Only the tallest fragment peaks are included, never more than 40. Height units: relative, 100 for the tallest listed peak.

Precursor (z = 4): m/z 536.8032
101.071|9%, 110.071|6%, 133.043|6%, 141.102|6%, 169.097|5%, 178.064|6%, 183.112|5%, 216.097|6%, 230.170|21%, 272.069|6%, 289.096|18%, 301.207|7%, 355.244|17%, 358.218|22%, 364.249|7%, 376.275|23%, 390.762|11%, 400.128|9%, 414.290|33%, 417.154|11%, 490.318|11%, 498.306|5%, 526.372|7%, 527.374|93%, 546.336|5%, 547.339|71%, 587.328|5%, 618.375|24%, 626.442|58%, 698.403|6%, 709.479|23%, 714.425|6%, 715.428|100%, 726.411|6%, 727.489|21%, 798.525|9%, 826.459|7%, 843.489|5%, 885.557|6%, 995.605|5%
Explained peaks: 376.275 -> y_1 +K[TMT6plex]; 490.318 -> y_2 +N; 547.339 -> y_3 +G; 618.375 -> y_4 +A; 715.428 -> y_5 +P; 358.218 -> y_5^2+; 843.489 -> y_6 +Q; 301.207 -> b_1 +[TMT6plex]-A; 414.290 -> b_2 +L; 527.374 -> b_3 +L; 626.442 -> b_4 +V; 727.489 -> b_5 +T; 798.525 -> b_6 +A; 885.557 -> b_7 +S; 698.403 -> y_5-NH3; 826.459 -> y_6-NH3; 709.479 -> b_5-H2O; 995.605 -> b_8-H2O; 141.102 -> internal-PA-CO; 169.097 -> internal-PA; 216.097 -> internal-SQ; 289.096 -> internal-QC[Carbamidomethyl]; 417.154 -> internal-QC[Carbamidomethyl]Q; 101.071 -> Q immonium; 133.043 -> C(cam) immonium; 230.170 -> cleaved tag
Matches:
  [TMT6plex]-ALLVTASQC[Carbamidomethyl]QQPAGNK[TMT6plex] (high)
Modifications: a TMT 6/10/11-plex tag on the N-terminus, carbamidomethylation on C9 and a TMT 6/10/11-plex tag on K16 | Error: +0.5 ppm | Bond coverage: 13 of 15 | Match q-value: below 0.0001 | Protein match: Adenylyl cyclase-associated protein (CAP1, A0ABI8AJ08) | Residues: 89-104 | Protein's organism: Felis catus | Measured neutral mass: 2143.184 Da | Stretches of unproven order: Q8-Q10

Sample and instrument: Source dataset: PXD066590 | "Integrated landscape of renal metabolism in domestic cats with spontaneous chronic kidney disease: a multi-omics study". Sample source (organism): Felis catus. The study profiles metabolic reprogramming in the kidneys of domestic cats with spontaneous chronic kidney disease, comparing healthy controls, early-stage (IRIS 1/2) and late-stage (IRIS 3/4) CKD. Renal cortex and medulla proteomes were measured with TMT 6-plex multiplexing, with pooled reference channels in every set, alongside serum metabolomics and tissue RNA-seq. Sample conditions: material: kidney cortex. The peptides result from digestion with trypsin. Mass spectrometer used: Orbitrap Fusion Lumos.